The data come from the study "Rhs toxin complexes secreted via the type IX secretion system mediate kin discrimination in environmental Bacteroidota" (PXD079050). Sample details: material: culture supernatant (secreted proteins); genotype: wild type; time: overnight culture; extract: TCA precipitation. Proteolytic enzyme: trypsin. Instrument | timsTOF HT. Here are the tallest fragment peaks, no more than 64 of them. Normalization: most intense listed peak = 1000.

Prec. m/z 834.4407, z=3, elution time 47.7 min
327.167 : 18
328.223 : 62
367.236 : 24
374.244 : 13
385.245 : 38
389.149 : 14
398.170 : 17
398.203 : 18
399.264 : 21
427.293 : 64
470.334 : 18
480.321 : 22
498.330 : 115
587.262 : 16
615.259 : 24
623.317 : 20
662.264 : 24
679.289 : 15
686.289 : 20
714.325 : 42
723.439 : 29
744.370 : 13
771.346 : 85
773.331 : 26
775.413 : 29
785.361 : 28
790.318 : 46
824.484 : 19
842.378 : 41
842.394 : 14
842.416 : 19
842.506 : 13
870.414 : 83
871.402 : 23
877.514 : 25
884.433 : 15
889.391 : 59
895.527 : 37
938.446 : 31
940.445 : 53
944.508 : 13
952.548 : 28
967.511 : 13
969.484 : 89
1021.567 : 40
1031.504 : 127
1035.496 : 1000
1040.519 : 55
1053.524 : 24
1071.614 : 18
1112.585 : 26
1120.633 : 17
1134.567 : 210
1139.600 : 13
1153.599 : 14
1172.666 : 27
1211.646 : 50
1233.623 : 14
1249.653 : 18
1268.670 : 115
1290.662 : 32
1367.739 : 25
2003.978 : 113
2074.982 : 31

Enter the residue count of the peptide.
23 residues long.

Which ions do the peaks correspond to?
[(374.244, "y3 +QVK"), (775.413, "y6 +QC[Carbamidomethyl]L"), (938.446, "y7 +M[Dioxidation]"), (1035.496, "y8 +P"), (1134.567, "y9 +V"), (1233.623, "y10 +V"), (1290.662, "y11 +G"), (2003.978, "y18"), (328.223, "b3 +TLI"), (427.293, "b4 +V"), (498.330, "b5 +A"), (723.439, "b7 +PQ"), (824.484, "b8 +T"), (895.527, "b9 +A"), (952.548, "b10 +G"), (1112.585, "b11 +C[Carbamidomethyl]"), (1211.646, "b12 +V"), (1268.670, "b13 +G"), (1367.739, "b14 +V"), (480.321, "b5-H2O"), (877.514, "b9-H2O"), (470.334, "a5"), (327.167, "int. PQT"), (389.149, "int. PM[Dioxidation]Q"), (398.203, "int. APQT"), (615.259, "int. PQTAGC[Carbamidomethyl]"), (662.264, "int. PM[Dioxidation]QC[Carbamidomethyl]L")]

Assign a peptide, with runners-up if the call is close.
1. TLIVAPQTAGC[Carbamidomethyl]VGVVPM[Dioxidation]QC[Carbamidomethyl]LQVK (90%)

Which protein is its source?
DUF4377 domain-containing protein (D1632_09285, A0A3M7LDV6), residues 41 to 63.

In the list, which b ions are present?
b3, b4, b5, b7, b8, b9, b10, b11, b12, b13 and b14.

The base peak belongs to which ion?
Ion y8 is the peak at m/z 1035.496: the last 8 residues (PMQCLQVK), charge 1+.

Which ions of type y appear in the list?
y3, y6, y7, y8, y9, y10, y11 and y18.